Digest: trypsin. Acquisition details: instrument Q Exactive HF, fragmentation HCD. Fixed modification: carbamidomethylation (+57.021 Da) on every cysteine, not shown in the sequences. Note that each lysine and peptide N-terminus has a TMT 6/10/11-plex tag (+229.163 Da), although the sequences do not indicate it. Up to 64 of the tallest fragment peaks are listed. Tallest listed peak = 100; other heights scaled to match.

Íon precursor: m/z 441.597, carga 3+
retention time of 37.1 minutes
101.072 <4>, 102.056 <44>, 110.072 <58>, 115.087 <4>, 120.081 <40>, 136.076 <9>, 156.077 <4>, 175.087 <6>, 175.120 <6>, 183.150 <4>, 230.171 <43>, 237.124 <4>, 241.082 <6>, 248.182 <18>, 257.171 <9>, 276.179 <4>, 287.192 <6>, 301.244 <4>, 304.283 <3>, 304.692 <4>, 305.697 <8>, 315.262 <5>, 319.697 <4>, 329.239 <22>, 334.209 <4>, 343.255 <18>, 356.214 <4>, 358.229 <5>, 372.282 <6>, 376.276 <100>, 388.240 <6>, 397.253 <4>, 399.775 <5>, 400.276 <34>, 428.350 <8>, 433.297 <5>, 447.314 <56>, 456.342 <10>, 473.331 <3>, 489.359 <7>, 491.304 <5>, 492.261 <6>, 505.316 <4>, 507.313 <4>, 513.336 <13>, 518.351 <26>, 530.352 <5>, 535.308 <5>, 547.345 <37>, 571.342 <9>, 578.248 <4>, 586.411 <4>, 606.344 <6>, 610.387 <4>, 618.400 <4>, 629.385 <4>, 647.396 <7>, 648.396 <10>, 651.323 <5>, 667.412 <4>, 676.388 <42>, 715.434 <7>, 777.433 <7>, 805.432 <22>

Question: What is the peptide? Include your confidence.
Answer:
  GLFEEAAK, confident

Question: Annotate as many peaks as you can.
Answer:
102.056: immonium E
120.081: immonium F
230.171: tag ion
287.192: b1
372.282: a2
376.276: y1
400.276: b2
447.314: y2
518.351: y3
547.345: b3
629.385: y4-18
647.396: y4
648.396: a4
676.388: b4
777.433: a5
805.432: b5

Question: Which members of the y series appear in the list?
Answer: y1, y2, y3 and y4.

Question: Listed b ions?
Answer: b1, b2, b3, b4 and b5.

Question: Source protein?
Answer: Nuclear pore complex protein Nup93 (Nup93, Q66HC5), residues 620 to 627.

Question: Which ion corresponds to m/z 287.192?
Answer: Assignment for m/z 287.192: b1, i.e. the first residue (G), charge 1+.